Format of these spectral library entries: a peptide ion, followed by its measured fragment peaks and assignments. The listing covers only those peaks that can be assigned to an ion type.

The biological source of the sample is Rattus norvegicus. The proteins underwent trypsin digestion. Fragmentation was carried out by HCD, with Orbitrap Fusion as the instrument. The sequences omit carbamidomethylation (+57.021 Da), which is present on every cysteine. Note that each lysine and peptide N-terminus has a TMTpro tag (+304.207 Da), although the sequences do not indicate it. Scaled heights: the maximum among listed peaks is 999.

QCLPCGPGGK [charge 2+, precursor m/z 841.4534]
230.0957 / 25 <int PC-CO>
258.0904 / 38 <int PC>
274.1219 / 19 <int CL>
305.2143 / 223 <tag ion>
315.1122 / 39 <int PCG>
405.2777 / 79 <a1>
433.2728 / 444 <b1>
451.3199 / 188 <y1>
469.1864 / 23 <int PCGPG>
488.7636 / 67 <y7^2+>
508.3410 / 99 <y2>
545.3071 / 19 <y8^2+>
565.3088 / 188 <a2>
565.3627 / 50 <y3>
576.2776 / 21 <b2-NH3>
593.3033 / 729 <b2>
662.4153 / 388 <y4>
678.3923 / 333 <a3>
706.3872 / 457 <b3>
719.4365 / 448 <y5>
803.4393 / 20 <b4>
832.4494 / 24 <p-H2O^2+>
832.9454 / 39 <p-NH3^2+>
879.4666 / 126 <y6>
935.4750 / 70 <a5>
963.4699 / 132 <b5>
976.5192 / 999 <y7>
1020.4911 / 78 <b6>
1089.6022 / 88 <y8>
1249.6317 / 64 <y9>
Reliability: 99%

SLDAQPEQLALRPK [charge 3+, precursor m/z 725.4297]
199.1080 / 49 <int PE-CO>
200.1029 / 46 <int AQ>
227.1025 / 90 <int PE>
229.1183 / 57 <int LD>
305.2144 / 383 <tag ion>
355.1613 / 278 <int QPE>
364.2517 / 60 <a1>
392.2464 / 285 <b1>
451.3198 / 306 <y1>
468.2449 / 88 <int PEQL>
487.3197 / 53 <b2-H2O>
505.3311 / 92 <b2>
548.3726 / 571 <y2>
565.3722 / 171 <y7^2+>
620.3572 / 625 <b3>
678.4197 / 321 <y9^2+>
687.4468 / 113 <y3-NH3>
691.3942 / 316 <b4>
704.4722 / 46 <y3>
719.7574 / 61 <p-NH3^3+>
777.9675 / 323 <y11^2+>
791.4576 / 107 <a5>
813.9587 / 76 <b12^2+>
817.5578 / 65 <y4>
819.4529 / 637 <b5>
835.4805 / 56 <y12^2+>
888.5948 / 145 <y5>
892.0226 / 75 <y13^2+>
1001.6776 / 118 <y6>
1045.5444 / 76 <b7>
1112.7122 / 49 <y7-NH3>
1129.7369 / 131 <y7>
1173.6089 / 61 <b8>
1258.7786 / 53 <y8>
1355.8320 / 999 <y9>
1483.8855 / 72 <y10>
1554.9301 / 149 <y11>
1669.9592 / 65 <y12>
Reliability: 99%

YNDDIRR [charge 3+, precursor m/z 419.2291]
136.0757 / 619 <immonium Y>
157.1083 / 63 <y1-H2O>
158.0922 / 95 <y1-NH3>
166.1136 / 45 <y2^2+>
175.1189 / 999 <y1>
214.1422 / 124 <y3-NH3^2+>
222.6556 / 997 <y3^2+>
230.0771 / 73 <int ND>
270.1923 / 87 <int IR>
280.1690 / 149 <y4^2+>
305.2144 / 221 <tag ion>
314.1935 / 245 <y2-NH3>
331.2196 / 55 <y2>
345.1038 / 81 <int NDD>
385.2192 / 38 <int DIR>
386.1906 / 45 <y6-NH3^2+>
394.7037 / 25 <y6^2+>
427.2775 / 259 <y3-NH3>
440.2824 / 90 <a1>
444.3043 / 55 <y3>
468.2773 / 174 <b1>
541.3201 / 25 <y4-H2O>
542.3045 / 125 <y4-NH3>
559.3305 / 48 <y4>
582.3207 / 58 <b2>
697.3467 / 33 <b3>
770.3904 / 37 <y6-H2O>
771.3747 / 120 <y6-NH3>
812.3741 / 27 <b4>
Reliability: 99%

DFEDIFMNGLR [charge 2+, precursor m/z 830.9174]
120.0809 / 390 <immonium F>
157.1082 / 75 <y1-H2O>
158.0924 / 181 <y1-NH3>
175.1192 / 552 <y1>
271.1762 / 71 <y2-NH3>
288.2031 / 182 <y2>
305.2144 / 559 <tag ion>
328.1978 / 85 <y3-NH3>
345.2243 / 136 <y3>
392.1453 / 91 <int FED>
420.2416 / 337 <b1>
442.2413 / 168 <y4-NH3>
459.2674 / 100 <y4>
567.3098 / 95 <b2>
590.3084 / 68 <y5>
720.3486 / 69 <y6-NH3>
737.3757 / 157 <y6>
811.3796 / 499 <b4>
822.4083 / 69 <p-NH3^2+>
850.4601 / 999 <y7>
924.4625 / 291 <b5>
965.4869 / 191 <y8>
1071.5311 / 258 <b6>
1094.5287 / 93 <y9>
1241.5980 / 540 <y10>
Reliability: 99%

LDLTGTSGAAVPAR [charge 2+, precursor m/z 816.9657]
157.1084 / 68 <y1-H2O>
158.0923 / 78 <y1-NH3>
175.1190 / 788 <y1>
216.0979 / 41 <int SGA>
229.1295 / 112 <y2-NH3>
246.1561 / 42 <y2>
287.1349 / 47 <int SGAA>
305.2145 / 406 <tag ion>
325.1980 / 36 <y3-H2O>
326.1823 / 781 <y3-NH3>
343.2089 / 828 <y3>
390.3037 / 392 <a1>
418.2986 / 505 <b1>
425.2506 / 60 <y4-NH3>
442.2771 / 134 <y4>
513.3139 / 85 <y5>
533.3256 / 999 <b2>
584.3515 / 66 <y6>
618.4146 / 51 <a3>
641.3732 / 114 <y7>
646.4095 / 313 <b3>
728.4050 / 126 <y8>
747.4575 / 186 <b4>
804.4789 / 96 <b5>
829.4528 / 62 <y9>
886.4744 / 223 <y10>
905.5259 / 54 <b6>
987.5219 / 215 <y11>
1100.6058 / 555 <y12>
1120.6165 / 65 <b9>
1191.6554 / 112 <b10>
1215.6332 / 164 <y13>
Reliability: 99%